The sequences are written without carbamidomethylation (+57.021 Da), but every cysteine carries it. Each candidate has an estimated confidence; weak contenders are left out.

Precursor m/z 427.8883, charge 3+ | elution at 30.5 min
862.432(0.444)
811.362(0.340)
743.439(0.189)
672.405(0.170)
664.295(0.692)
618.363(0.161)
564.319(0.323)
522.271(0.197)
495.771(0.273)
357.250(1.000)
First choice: SGFKEDFNPLK, confident
Modifications: none; Calculated mass: 1280.6401 Da; Explained intensity: 77%; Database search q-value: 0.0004; Observed mass: 1280.643 Da
Assigned peaks:
  357.25 y3
  495.77 y8^2
  618.36 y5
  664.30 b6
  811.36 b7
  862.43 y7

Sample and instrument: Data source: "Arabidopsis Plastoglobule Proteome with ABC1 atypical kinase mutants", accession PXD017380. Source organism: Arabidopsis thaliana. Thylakoids pelleted from leaf homogenate; plastoglobules released by sonication and floated on sucrose, lyophilized; SDS-PAGE, lanes cut into 7 or 9 slices, in-gel trypsin digestion; label-free nano-LC-MS/MS on Q Exactive. Experimental condition: strain: Col-0; time: 2.5 weeks growth; medium: soil, 16 hour photoperiod. Proteins were cut into peptides with trypsin. Recorded on Q Exactive.